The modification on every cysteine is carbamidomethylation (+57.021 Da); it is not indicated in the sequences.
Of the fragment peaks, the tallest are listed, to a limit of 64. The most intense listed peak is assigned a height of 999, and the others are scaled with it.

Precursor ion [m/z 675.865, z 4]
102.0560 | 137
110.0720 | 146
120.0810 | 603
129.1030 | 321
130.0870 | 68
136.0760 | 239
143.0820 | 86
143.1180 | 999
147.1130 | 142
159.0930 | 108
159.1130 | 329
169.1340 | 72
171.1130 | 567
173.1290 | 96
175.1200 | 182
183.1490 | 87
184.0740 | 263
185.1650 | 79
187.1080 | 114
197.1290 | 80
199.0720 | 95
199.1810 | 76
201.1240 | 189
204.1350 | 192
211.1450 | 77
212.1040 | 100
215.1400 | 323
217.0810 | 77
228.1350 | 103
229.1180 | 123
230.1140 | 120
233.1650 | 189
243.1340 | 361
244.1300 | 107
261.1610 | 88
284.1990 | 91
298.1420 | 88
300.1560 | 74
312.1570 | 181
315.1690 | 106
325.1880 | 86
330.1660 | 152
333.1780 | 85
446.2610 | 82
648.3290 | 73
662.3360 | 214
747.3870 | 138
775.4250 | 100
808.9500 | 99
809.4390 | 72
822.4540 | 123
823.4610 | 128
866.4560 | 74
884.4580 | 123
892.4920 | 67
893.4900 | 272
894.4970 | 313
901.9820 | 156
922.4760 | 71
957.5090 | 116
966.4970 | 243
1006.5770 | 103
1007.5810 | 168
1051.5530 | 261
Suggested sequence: AVLESVGIEADSERLDKLISELEGK
Match probability: 99%
Modifications: none; Calculated mass: 2699.4229 Da; Intensity explained: 43%; Backbone bonds with an ion: 13 of 24; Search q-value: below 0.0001; Protein: 60S acidic ribosomal protein P2 (NCU00979, Q7SGE3); Position in protein: 25-49; Taxon: Neurospora crassa
Fragment matches:
102.0560 | 137 "imm. E"
110.0720 | 146 "unknown"
120.0810 | 603 "unknown"
129.1030 | 321 "y1-H2O"
130.0870 | 68 "y1-NH3"
136.0760 | 239 "unknown"
143.0820 | 86 "unknown"
143.1180 | 999 "a2"
147.1130 | 142 "y1"
159.0930 | 108 "unknown"
159.1130 | 329 "unknown"
169.1340 | 72 "unknown"
171.1130 | 567 "b2"
173.1290 | 96 "unknown"
175.1200 | 182 "unknown"
183.1490 | 87 "unknown"
184.0740 | 263 "unknown"
185.1650 | 79 "unknown"
187.1080 | 114 "y2-NH3"
197.1290 | 80 "unknown"
199.0720 | 95 "unknown"
199.1810 | 76 "unknown"
201.1240 | 189 "unknown"
204.1350 | 192 "y2"
211.1450 | 77 "unknown"
212.1040 | 100 "unknown"
215.1400 | 323 "unknown"
217.0810 | 77 "unknown"
228.1350 | 103 "unknown"
229.1180 | 123 "unknown"
230.1140 | 120 "unknown"
233.1650 | 189 "unknown"
243.1340 | 361 "unknown"
244.1300 | 107 "int(SVG)"
261.1610 | 88 "unknown"
284.1990 | 91 "b3"
298.1420 | 88 "unknown"
300.1560 | 74 "int(GIE)"
312.1570 | 181 "int(LES-H2O)"
315.1690 | 106 "y3-H2O"
325.1880 | 86 "unknown"
330.1660 | 152 "int(LES)"
333.1780 | 85 "y3"
446.2610 | 82 "y4"
648.3290 | 73 "unknown"
662.3360 | 214 "y6"
747.3870 | 138 "unknown"
775.4250 | 100 "y7"
808.9500 | 99 "y14^2+"
809.4390 | 72 "unknown"
822.4540 | 123 "unknown"
823.4610 | 128 "unknown"
866.4560 | 74 "y15^2+"
884.4580 | 123 "unknown"
892.4920 | 67 "unknown"
893.4900 | 272 "unknown"
894.4970 | 313 "unknown"
901.9820 | 156 "y16^2+"
922.4760 | 71 "unknown"
957.5090 | 116 "y17-H2O^2+"
966.4970 | 243 "y17^2+"
1006.5770 | 103 "unknown"
1007.5810 | 168 "unknown"
1051.5530 | 261 "y19^2+"

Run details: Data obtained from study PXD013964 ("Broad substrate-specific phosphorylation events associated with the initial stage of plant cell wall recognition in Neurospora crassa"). The sample under study is from Neurospora crassa. Conditions of this sample: strain: FGSC 2489; genotype: wild type; medium: Vogel's salts, pre-grown on 2% sucrose; treatment: D-galacturonic acid + L-rhamnose; dose: 1 mM each; time: 2 minute. The peptides come from proteins digested with trypsin. The mass spectrometer was Q Exactive.